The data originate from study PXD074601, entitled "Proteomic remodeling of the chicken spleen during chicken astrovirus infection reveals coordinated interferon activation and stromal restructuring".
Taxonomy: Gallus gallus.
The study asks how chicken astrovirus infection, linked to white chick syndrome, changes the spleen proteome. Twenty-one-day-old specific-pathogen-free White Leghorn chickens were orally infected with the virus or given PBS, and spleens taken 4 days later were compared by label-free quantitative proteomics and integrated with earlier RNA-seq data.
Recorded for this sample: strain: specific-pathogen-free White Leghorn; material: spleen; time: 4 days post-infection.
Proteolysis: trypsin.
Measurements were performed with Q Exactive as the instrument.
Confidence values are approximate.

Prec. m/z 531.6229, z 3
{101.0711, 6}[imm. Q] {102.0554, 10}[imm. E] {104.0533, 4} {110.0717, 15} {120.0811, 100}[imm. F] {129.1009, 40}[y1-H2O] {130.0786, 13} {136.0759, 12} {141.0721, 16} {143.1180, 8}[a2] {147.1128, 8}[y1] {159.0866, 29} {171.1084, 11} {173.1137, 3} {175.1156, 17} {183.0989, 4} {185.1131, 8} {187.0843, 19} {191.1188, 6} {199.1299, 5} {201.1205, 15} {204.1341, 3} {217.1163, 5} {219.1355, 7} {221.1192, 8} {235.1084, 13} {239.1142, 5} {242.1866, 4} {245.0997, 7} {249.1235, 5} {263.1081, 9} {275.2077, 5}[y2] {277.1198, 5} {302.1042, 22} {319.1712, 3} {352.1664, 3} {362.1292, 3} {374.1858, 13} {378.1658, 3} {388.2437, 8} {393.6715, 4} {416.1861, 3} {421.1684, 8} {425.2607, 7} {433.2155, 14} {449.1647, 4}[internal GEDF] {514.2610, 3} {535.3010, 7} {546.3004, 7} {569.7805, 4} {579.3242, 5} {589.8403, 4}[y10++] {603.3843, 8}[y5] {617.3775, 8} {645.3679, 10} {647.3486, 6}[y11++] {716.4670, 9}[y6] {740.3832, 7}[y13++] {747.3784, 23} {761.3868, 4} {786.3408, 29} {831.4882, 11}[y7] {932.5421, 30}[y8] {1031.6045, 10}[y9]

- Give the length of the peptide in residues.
  Number of residues: 14.

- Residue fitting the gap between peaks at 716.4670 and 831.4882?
  The spacing comes out at 115.0212. That corresponds to aspartate (D), residue mass 115.0269.

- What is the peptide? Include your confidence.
  IGEDFVTDLSQLKK
Match probability: 99%